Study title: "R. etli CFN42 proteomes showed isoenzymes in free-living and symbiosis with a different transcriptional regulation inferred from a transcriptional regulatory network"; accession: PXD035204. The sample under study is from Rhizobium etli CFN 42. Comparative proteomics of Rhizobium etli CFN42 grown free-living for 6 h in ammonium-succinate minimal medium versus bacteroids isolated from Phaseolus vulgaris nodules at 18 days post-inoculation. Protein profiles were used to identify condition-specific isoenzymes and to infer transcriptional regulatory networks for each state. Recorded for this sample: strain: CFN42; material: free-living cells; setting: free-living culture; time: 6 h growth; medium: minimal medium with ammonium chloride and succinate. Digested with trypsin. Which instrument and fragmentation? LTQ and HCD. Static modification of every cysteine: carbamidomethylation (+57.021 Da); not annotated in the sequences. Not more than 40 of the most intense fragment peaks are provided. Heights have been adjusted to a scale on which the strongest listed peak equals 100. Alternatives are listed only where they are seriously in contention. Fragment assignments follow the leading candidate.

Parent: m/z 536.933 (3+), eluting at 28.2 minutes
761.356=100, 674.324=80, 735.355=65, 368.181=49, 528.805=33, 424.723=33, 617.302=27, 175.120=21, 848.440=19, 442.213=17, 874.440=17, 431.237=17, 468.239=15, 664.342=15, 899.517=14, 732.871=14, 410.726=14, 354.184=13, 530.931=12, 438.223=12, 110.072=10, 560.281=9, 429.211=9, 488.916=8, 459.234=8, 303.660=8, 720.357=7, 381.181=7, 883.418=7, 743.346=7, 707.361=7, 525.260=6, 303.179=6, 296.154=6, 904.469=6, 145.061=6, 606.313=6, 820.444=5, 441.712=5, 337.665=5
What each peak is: 175.12 [y(1) +R]; 303.18 [y(2) +Q]; 431.24 [y(3) +Q]; 560.28 [y(4) +E]; 617.30 [y(5) +G]; 674.32 [y(6) +G]; 337.67 [y(6)(2+)]; 761.36 [y(7) +S]; 381.18 [y(7)(2+)]; 874.44 [y(8) +L]; 664.34 [y(12)(2+)]; 732.87 [y(13)(2+) +H]; 488.92 [y(13)(3+)]; 145.06 [b(2) +GS]; 438.22 [b(4) +HR]; 606.31 [b(6) +PA]; 303.66 [b(6)(2+)]; 735.36 [b(7) +E]; 368.18 [b(7)(2+)]; 848.44 [b(8) +L]; 424.72 [b(8)(2+)]; 468.24 [b(9)(2+) +S]; 525.26 [b(11)(2+) +GG]; 743.35 [y(7)-18]; 429.21 [y(8)-17(2+)]; 459.23 [b(9)-18(2+)]; 707.36 [a(7)]; 820.44 [a(8)]; 530.93 [parent-18(3+)]; 110.07 [Imm-H]
Candidate: GSHRPAELSGGEQQR - 99%
Modifications: none
Chemical formula: C64H105N25O24
Share of listed intensity explained: 83%
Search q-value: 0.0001
Protein's organism: Rhizobium etli
Stretches of unproven order: G1-S2, P5-A6